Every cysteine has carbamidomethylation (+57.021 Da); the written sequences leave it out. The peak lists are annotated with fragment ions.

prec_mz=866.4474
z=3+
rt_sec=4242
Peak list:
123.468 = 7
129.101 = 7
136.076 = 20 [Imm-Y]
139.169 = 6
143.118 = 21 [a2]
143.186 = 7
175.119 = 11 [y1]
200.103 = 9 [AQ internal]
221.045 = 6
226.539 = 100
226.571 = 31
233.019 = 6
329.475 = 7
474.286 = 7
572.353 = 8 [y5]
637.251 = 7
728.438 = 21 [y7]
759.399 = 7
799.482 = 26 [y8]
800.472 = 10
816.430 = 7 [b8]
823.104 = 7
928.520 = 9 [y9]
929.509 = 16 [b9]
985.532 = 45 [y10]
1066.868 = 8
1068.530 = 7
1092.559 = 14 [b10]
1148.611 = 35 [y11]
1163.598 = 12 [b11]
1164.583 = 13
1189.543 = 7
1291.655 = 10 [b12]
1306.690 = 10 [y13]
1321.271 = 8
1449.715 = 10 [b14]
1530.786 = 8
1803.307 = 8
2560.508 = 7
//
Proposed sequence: AVGMGRPFLYAQSAYGEAGVVQAVR 99%
Theoretical neutral mass: 2596.3220 Da; Mass error: -0.6 ppm; Matched intensity: 51%; Bond coverage: 12 of 24; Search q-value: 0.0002; Source protein: L-lactate dehydrogenase (cytochrome) (FOMPIDRAFT_70027, S8EGK0); Neutral mass: 2596.320 Da; Stretches of unproven order: A1-F8, S13-A14, G19-V20, V21-V24

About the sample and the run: Material from Fomitopsis pinicola was analysed. Digestion enzyme: trypsin. Spectra from Orbitrap Exploris 480.